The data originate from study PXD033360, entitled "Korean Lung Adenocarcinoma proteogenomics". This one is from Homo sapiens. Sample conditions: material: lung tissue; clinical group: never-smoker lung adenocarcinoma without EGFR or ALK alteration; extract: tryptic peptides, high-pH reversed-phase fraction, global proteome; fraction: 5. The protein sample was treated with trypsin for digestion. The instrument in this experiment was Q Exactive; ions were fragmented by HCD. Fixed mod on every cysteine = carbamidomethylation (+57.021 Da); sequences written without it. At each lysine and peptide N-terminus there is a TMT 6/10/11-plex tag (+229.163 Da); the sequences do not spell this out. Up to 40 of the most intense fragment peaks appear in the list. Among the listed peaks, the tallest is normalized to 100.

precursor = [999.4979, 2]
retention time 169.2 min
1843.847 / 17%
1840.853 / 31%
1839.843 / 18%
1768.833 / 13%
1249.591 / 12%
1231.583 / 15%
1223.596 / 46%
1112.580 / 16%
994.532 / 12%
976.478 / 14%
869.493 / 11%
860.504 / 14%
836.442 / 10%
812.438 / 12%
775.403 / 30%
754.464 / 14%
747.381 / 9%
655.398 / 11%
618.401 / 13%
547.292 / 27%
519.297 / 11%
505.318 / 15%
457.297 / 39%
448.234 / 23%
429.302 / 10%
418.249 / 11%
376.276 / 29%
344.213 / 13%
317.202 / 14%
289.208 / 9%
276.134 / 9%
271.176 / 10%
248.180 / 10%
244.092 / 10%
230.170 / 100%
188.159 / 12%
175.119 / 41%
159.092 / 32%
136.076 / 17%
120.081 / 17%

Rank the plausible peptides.
STELDSNWSWFQLR - very strong

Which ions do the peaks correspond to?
{"immonium F": 120.081, "immonium W": 159.092, "y1": 175.119, "intact tag": 230.170, "y2-NH3": 271.176, "a1": 289.208, "b1": 317.202, "b2": 418.249, "a3": 519.297, "b3": 547.292, "b5": 775.403, "y6": 836.442, "b7": 976.478, "y9": 1223.596, "b9-H2O": 1231.583, "b9": 1249.591}